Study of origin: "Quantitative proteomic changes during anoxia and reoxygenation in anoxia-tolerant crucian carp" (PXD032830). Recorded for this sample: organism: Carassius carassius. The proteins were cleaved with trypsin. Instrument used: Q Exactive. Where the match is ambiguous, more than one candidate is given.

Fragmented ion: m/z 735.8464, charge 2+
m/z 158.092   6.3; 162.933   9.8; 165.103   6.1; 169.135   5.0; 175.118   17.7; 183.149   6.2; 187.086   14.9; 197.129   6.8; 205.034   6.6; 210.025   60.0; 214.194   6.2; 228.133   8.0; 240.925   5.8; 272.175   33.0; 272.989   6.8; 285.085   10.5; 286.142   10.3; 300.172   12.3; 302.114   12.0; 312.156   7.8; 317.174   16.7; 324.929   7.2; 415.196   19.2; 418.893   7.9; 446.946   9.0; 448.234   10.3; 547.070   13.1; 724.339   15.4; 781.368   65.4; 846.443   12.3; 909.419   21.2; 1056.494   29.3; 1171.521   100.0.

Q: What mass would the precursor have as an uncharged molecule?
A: Using (m/z − 1.00728) × 2, the mass is 1469.678 Da.

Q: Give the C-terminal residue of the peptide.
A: Arginine (R)

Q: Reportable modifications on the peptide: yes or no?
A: Yes (carbamidomethylation on C9).

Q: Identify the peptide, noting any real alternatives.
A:
1) LWDFQGFEC[Carbamidomethyl]IR (85%)
2) LWDFQGFEC[Carbamidomethyl]LR (10%)

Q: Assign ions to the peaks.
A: y9 at 1171.521, y6 at 781.368, a2 at 272.175, y8 at 1056.494, y7 at 909.419, b3 at 415.196, y1 at 175.118, y5 at 724.339, b2 at 300.172, int. WD at 302.114, y3 at 448.234, y1-17 at 158.092

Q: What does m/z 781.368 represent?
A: What appears at m/z 781.368 is y6, namely the last 6 residues (GFECIR), charge 1+.

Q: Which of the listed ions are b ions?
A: b2 and b3.